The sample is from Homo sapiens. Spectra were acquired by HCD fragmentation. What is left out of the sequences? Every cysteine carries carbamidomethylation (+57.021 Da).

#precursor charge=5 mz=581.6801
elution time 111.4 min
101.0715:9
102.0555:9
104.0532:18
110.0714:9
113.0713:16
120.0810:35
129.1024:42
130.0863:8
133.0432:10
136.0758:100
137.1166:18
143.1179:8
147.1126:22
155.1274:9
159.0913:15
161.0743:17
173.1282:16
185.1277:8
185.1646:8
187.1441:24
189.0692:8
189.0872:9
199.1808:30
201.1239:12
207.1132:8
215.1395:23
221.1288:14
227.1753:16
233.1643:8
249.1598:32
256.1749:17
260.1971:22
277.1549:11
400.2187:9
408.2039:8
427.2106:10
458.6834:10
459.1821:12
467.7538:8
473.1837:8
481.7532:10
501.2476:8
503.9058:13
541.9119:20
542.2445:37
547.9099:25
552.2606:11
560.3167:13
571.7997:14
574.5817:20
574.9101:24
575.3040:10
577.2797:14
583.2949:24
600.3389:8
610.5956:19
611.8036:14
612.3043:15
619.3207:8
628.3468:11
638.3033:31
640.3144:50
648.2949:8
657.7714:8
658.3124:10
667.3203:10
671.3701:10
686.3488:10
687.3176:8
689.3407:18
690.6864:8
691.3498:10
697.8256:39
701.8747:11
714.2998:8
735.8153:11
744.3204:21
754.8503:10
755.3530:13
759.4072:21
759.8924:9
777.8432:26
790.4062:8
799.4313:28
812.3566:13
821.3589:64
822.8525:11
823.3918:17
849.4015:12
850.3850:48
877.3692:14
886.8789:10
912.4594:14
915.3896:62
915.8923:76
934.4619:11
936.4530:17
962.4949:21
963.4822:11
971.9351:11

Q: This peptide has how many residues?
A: The peptide is 24 residues long.

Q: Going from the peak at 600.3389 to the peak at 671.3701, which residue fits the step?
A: Spacing 71.0312 -> alanine (A), residue mass 71.0371.

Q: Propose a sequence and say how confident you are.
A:
1) LTEKQAQYLGMSCDGPFKPDHYRY | 0.90

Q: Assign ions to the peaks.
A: 101.0715 = immonium Q | 102.0555 = immonium E | 104.0532 = immonium M | 110.0714 = immonium H | 120.0810 = immonium F | 133.0432 = immonium C(cam) | 136.0758 = immonium Y | 161.0743 = int GM-CO | 187.1441 = a2 | 189.0692 = int GM | 215.1395 = b2 | 249.1598 = int YL-CO | 277.1549 = int YL | 400.2187 = b7^2 | 408.2039 = y9^3 | 427.2106 = y10^3 | 481.7532 = b8^2 | 501.2476 = y3 | 547.9099 = y13^3 | 600.3389 = b5 | 610.5956 = y15^3 | 611.8036 = y9^2 | 612.3043 = y9^2 13C | 638.3033 = y4 | 640.3144 = y10^2 | 648.2949 = y16^3 | 667.3203 = b12-NH3^2 | 671.3701 = b6 | 697.8256 = y11^2 | 777.8432 = y12^2 | 799.4313 = b7 | 812.3566 = y13-H2O^2 | 821.3589 = y13^2 | 850.3850 = y6 | 886.8789 = y14^2 | 915.3896 = y15^2 | 915.8923 = y15^2 13C | 962.4949 = b8 | 971.9351 = y16^2

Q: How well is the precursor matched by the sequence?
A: The m/z calculates to 581.6747, so the error is +9.3 ppm.

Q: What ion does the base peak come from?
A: Peak m/z 136.0758 -> immonium Y: the immonium ion of tyrosine.

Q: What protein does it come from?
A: Adenosylhomocysteinase (AHCY, P23526), residues 409 to 432.